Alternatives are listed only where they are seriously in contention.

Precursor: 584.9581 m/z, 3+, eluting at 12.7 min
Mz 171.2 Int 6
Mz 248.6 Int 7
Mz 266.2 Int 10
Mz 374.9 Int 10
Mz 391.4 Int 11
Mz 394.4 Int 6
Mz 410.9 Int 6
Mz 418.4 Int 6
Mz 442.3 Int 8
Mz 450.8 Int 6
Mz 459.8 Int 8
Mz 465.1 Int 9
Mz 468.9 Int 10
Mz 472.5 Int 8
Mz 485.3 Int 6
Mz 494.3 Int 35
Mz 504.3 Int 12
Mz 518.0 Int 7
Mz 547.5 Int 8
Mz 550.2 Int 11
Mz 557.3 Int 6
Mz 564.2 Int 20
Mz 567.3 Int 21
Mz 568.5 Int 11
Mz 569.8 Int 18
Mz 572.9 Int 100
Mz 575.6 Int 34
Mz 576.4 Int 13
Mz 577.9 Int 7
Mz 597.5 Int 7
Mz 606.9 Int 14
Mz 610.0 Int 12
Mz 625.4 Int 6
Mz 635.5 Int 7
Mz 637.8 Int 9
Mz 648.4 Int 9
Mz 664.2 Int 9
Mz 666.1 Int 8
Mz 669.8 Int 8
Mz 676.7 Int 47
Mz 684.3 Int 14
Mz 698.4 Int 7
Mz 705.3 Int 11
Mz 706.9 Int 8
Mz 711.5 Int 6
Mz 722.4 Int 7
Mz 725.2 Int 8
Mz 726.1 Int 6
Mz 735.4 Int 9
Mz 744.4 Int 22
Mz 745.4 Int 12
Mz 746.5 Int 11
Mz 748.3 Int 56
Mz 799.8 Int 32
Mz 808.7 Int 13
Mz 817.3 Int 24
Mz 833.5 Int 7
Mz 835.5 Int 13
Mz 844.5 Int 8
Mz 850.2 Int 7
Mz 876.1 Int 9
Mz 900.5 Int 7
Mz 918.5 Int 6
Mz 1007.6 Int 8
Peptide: HQYSTEATSPTQFKK (0.99)
PTMs: none
Elemental formula: C77H117N21O26
Monoisotopic mass: 1751.8479 Da
Error: +2.6 ppm
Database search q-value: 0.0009
Protein's organism: Lactiplantibacillus plantarum
Residues whose order the peaks leave open: Y3-E6, P10-T11, Q12-K15
Ions assigned:
Mz 171.2 Int 6 (?)
Mz 248.6 Int 7 (?)
Mz 266.2 Int 10 (b2)
Mz 374.9 Int 10 (y6^2)
Mz 391.4 Int 11 (?)
Mz 394.4 Int 6 (?)
Mz 410.9 Int 6 (?)
Mz 418.4 Int 6 (y7^2)
Mz 442.3 Int 8 (?)
Mz 450.8 Int 6 (b8-18^2)
Mz 459.8 Int 8 (?)
Mz 465.1 Int 9 (?)
Mz 468.9 Int 10 (y8^2)
Mz 472.5 Int 8 (?)
Mz 485.3 Int 6 (?)
Mz 494.3 Int 35 (b9-18^2)
Mz 504.3 Int 12 (y9^2)
Mz 518.0 Int 7 (?)
Mz 547.5 Int 8 (?)
Mz 550.2 Int 11 (y4)
Mz 557.3 Int 6 (?)
Mz 564.2 Int 20 (?)
Mz 567.3 Int 21 (?)
Mz 568.5 Int 11 (?)
Mz 569.8 Int 18 (?)
Mz 572.9 Int 100 (?)
Mz 575.6 Int 34 (?)
Mz 576.4 Int 13 (?)
Mz 577.9 Int 7 (?)
Mz 597.5 Int 7 (?)
Mz 606.9 Int 14 (?)
Mz 610.0 Int 12 (?)
Mz 625.4 Int 6 (?)
Mz 635.5 Int 7 (?)
Mz 637.8 Int 9 (?)
Mz 648.4 Int 9 (?)
Mz 664.2 Int 9 (?)
Mz 666.1 Int 8 (?)
Mz 669.8 Int 8 (?)
Mz 676.7 Int 47 (?)
Mz 684.3 Int 14 (?)
Mz 698.4 Int 7 (?)
Mz 705.3 Int 11 (?)
Mz 706.9 Int 8 (?)
Mz 711.5 Int 6 (?)
Mz 722.4 Int 7 (?)
Mz 725.2 Int 8 (?)
Mz 726.1 Int 6 (?)
Mz 735.4 Int 9 (y13-18^2)
Mz 744.4 Int 22 (y13^2)
Mz 745.4 Int 12 (?)
Mz 746.5 Int 11 (?)
Mz 748.3 Int 56 (y6)
Mz 799.8 Int 32 (?)
Mz 808.7 Int 13 (y14^2)
Mz 817.3 Int 24 (b7)
Mz 833.5 Int 7 (?)
Mz 835.5 Int 13 (y7)
Mz 844.5 Int 8 (?)
Mz 850.2 Int 7 (?)
Mz 876.1 Int 9 (?)
Mz 900.5 Int 7 (b8-18)
Mz 918.5 Int 6 (?)
Mz 1007.6 Int 8 (y9)

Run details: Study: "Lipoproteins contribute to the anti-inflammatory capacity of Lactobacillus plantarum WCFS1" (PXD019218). Species of origin: Lactiplantibacillus plantarum WCFS1. Lactobacillus plantarum WCFS1 wild type and its lgt (prolipoprotein diacylglyceryl transferase) deletion mutant were compared by proteomics of culture supernatant proteins. The aim was to see how loss of lipoprotein acylation changes the secreted proteins, including release of lipoproteins. Culture supernatant proteins TCA-precipitated, SDS-PAGE, five gel slices per sample, in-gel trypsin digestion, C18 cleanup, nanoLC (EASY-nLC) on LTQ Orbitrap XL, label-free quantitation. Sample details: strain: WCFS1; material: culture supernatant proteins; medium: chemically defined medium; extract: TCA precipitation, SDS-PAGE gel slices; genotype: lgt deletion mutant; fraction: gel slice 5. Proteolytic enzyme: trypsin. The experiment used CID for fragmentation. The fragment scans are low resolution (about ±0.5 m/z).